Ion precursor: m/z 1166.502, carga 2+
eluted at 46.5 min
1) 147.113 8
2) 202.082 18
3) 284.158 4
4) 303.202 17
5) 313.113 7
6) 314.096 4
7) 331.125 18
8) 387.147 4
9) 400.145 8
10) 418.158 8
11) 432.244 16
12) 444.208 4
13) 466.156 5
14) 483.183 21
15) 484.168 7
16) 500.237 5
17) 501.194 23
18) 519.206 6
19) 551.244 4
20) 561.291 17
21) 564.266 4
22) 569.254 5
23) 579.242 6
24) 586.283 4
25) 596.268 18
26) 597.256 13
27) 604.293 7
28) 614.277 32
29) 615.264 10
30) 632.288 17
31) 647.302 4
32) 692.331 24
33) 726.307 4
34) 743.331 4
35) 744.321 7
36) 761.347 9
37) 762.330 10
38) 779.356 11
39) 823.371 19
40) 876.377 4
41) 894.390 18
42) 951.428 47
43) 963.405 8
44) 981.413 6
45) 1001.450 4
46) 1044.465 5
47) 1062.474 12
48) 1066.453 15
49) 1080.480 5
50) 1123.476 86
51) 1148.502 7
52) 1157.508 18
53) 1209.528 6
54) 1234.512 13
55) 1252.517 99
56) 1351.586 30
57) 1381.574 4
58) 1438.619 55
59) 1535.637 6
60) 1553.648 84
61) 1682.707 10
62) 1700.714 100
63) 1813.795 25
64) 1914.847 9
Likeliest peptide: NSESTLFDSVEGDGAMMEEGVK, 99%
Matched intensity: 81%
Bonds covered: 18 of 21
Residues the ladder does not order: N1-S2, G14-A15, G20-V21
Peaks accounted for: 147.113 is y1, 303.202 is y3, 432.244 is y4, 561.291 is y5, 692.331 is y6, 823.371 is y7, 951.428 is y9, 1066.453 is y10, 1123.476 is y11, 1252.517 is y12, 1351.586 is y13, 1553.648 is y15, 1700.714 is y16, 1813.795 is y17, 1914.847 is y18, 1001.450 is y19++, 202.082 is b2, 331.125 is b3, 418.158 is b4, 519.206 is b5, 632.288 is b6, 779.356 is b7, 894.390 is b8, 981.413 is b9, 1080.480 is b10, 1209.528 is b11, 1381.574 is b13, 1234.512 is y12-H2O, 1535.637 is y15-H2O, 1682.707 is y16-H2O, 313.113 is b3-H2O, 314.096 is b3-NH3, 400.145 is b4-H2O, 501.194 is b5-H2O, 614.277 is b6-H2O, 615.264 is b6-NH3, 761.347 is b7-H2O, 762.330 is b7-NH3, 876.377 is b8-H2O, 963.405 is b9-H2O, 1062.474 is b10-H2O, 604.293 is a6

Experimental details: The fragments were produced by HCD. Sample: chemically synthesised peptides.